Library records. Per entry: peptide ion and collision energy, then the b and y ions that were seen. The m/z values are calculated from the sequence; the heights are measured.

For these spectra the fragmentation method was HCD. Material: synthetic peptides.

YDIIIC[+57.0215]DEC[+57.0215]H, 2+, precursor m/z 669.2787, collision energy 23
156.08 <0.03> "y1"
279.10 <0.31> "b2"
316.11 <0.04> "y2"
360.61 <0.01> "y5^2"
392.18 <0.68> "b3"
417.15 <0.03> "y6^2"
445.15 <0.04> "y3"
473.69 <0.03> "y7^2"
505.27 <0.39> "b4"
530.23 <0.16> "y8^2"
560.18 <0.11> "y4"
587.75 <0.01> "y9^2"
618.35 <0.12> "b5"
720.21 <0.67> "y5"
778.38 <0.02> "b6"
833.29 <1.00> "y6"
893.41 <0.01> "b7"
946.38 <0.56> "y7"
1022.45 <0.01> "b8"
1059.46 <0.15> "y8"
1174.49 <0.05> "y9"
1182.48 <0.01> "b9"

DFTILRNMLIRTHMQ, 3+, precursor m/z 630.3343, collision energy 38
147.08 <1.00> "y1"
263.10 <0.24> "b2"
278.12 <0.15> "y2"
364.15 <0.11> "b3"
415.18 <0.06> "y3"
650.34 <0.08> "y10^2"
672.32 <0.06> "y5"
706.88 <0.26> "y11^2"
737.91 <0.08> "b12^2"
746.42 <0.08> "b6"
763.43 <0.29> "y12^2"
785.41 <0.19> "y6"
806.44 <0.53> "b13^2"
813.95 <0.89> "y13^2"
860.46 <0.10> "b7"
871.96 <0.07> "b14^2"
887.48 <0.04> "y14^2"
898.49 <0.11> "y7"
1143.58 <0.06> "y9"

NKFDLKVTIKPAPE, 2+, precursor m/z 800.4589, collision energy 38
148.06 <0.03> "y1"
243.15 <0.12> "b2"
245.11 <1.00> "y2"
316.15 <0.05> "y3"
390.21 <0.09> "b3"
413.20 <0.09> "y4"
505.24 <0.09> "b4"
541.30 <0.08> "y5"
618.32 <0.06> "b5"
654.38 <0.01> "y6"
746.42 <0.03> "b6"
755.43 <0.02> "y7"
845.49 <0.04> "b7"
854.50 <0.02> "y8"
946.54 <0.03> "b8"
982.59 <0.02> "y9"
1059.62 <0.03> "b9"
1095.68 <0.01> "y10"